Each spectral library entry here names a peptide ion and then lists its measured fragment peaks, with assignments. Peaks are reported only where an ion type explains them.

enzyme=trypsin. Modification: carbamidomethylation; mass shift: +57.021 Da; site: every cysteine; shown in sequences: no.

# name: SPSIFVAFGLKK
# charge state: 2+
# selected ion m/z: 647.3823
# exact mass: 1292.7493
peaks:
120.081,92[immonium F] 129.102,82[y1-H2O]
130.086,20[y1-NH3] 143.118,100[internal VA-CO]
147.113,34[y1] 157.097,67[a2]
167.082,9[b2-H2O] 171.112,35[internal VA]
173.129,32[internal SI-CO] 185.092,67[b2]
201.124,25[internal SI] 242.185,4[internal LK]
254.113,65[b3-H2O] 272.123,41[b3]
275.207,18[y2] 357.215,15[a4]
367.197,20[b4-H2O] 385.208,8[b4]
445.314,15[y4] 514.271,7[b5-H2O]
592.383,19[y5] 663.414,37[y6]
762.490,39[y7] 909.558,75[y8]
1022.651,13[y9] 1109.662,23[y10]
Match confidence: 0.99

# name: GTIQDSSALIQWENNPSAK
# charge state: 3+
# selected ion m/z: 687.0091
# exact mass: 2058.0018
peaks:
147.113,17[y1] 159.077,9[b2]
159.092,65[immonium W] 187.144,10[internal TI-CO]
200.139,4[y2-H2O] 215.139,8[internal TI]
218.150,12[y2] 242.150,25[internal IQ]
244.093,18[internal QD] 254.150,27[b3-H2O]
272.162,11[b3] 298.118,8[internal WE-H2O]
305.182,10[y3] 316.128,5[internal WE]
331.125,9[internal QDS] 357.176,4[internal IQD]
361.133,7[internal DSSA] 384.224,9[y4-H2O]
402.235,81[y4] 499.252,9[y5-NH3]
516.281,19[y5] 584.265,10[b6-H2O]
585.254,8[b6-NH3] 602.276,15[b6]
613.291,5[y6-NH3] 630.321,47[y6]
741.358,12[y7-H2O] 742.336,35[b8-H2O]
759.362,66[y7] 760.354,38[b8]
855.421,23[b9-H2O] 873.435,22[b9]
928.422,7[y8-NH3] 945.442,100[y8]
1055.496,10[y9-H2O] 1056.480,41[y9-NH3]
1073.498,34[y9] 1186.579,10[y10]
Match confidence: 0.99

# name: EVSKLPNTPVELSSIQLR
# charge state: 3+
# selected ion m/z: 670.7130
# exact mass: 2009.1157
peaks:
158.092,16[y1-NH3] 169.134,32[internal PV-CO]
175.119,17[y1] 197.129,25[internal PV]
201.123,51[a2] 211.108,9[b2-H2O]
212.104,11[internal PN] 216.135,18[internal SK]
229.118,14[b2] 288.202,4[y2]
313.152,12[internal PNT] 326.171,23[internal PVE]
416.262,18[y3] 426.233,9[b4-H2O]
439.253,3[internal PVEL] 444.242,7[b4]
509.273,4[internal PNTPV] 529.347,15[y4]
539.320,28[b5-H2O] 557.331,9[b5]
616.379,70[y5] 636.370,3[b6-H2O]
703.410,100[y6] 750.414,8[b7-H2O]
816.495,50[y7] 851.464,21[b8-H2O]
869.476,13[b8] 927.523,8[y8-H2O]
945.537,83[y8] 1044.607,14[y9]
1141.660,28[y10] 1176.623,4[b11-H2O]
Match confidence: 0.99

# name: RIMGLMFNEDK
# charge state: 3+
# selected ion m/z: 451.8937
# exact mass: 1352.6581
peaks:
102.055,8[immonium E] 104.053,47[immonium M]
112.087,5[immonium R-NH3] 120.081,100[immonium F]
129.102,24[y1-H2O] 130.087,10[y1-NH3]
147.113,16[y1] 244.092,3[internal NE]
262.141,15[y2] 270.192,2[b2]
373.171,8[y3-H2O] 391.181,3[y3]
430.259,6[a4] 458.254,40[b4]
488.196,6[y4-NH3] 505.226,13[y4]
543.342,28[a5] 571.338,32[b5]
652.292,19[y5] 674.380,6[a6]
702.377,8[b6] 783.331,6[y6]
Match confidence: 0.99

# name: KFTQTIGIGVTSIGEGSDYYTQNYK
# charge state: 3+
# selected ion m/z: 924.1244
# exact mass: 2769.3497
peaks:
201.124,10[internal VT] 230.113,10[internal TQ]
258.146,11[internal GVT] 310.177,20[y2]
424.221,49[y3] 465.257,23[b9-NH3 2+]
552.281,16[y4] 653.325,56[y5]
719.402,31[b6] 776.432,15[b7]
816.392,53[y6] 889.518,26[b8]
946.539,25[b9] 979.448,25[y7]
1045.602,20[b10] 1215.672,55[b12-H2O]
1238.531,20[y10] 1239.529,20[y10 isotope]
1424.592,100[y12]
Match confidence: 0.99

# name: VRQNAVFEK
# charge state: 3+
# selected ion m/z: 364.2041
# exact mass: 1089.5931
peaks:
84.044,25[immonium E-H2O] 84.081,80[immonium K-NH3]
87.055,13[immonium N] 101.071,12[immonium Q]
102.055,13[immonium E] 120.081,79[b2-NH3 2+]
129.102,77[y1-H2O] 130.086,57[y1-NH3]
147.113,100[y1] 212.116,9[y3 2+]
239.150,27[b2-NH3] 249.642,9[b4 2+]
256.177,13[b2] 258.145,47[y2-H2O]
276.156,32[y2] 285.161,11[b5 2+]
384.239,15[b3] 423.223,72[y3]
470.282,11[a4] 481.251,10[b4-NH3]
498.279,66[b4] 522.294,24[y4]
541.321,30[a5] 552.290,12[b5-NH3]
569.314,44[b5]
Match confidence: 0.99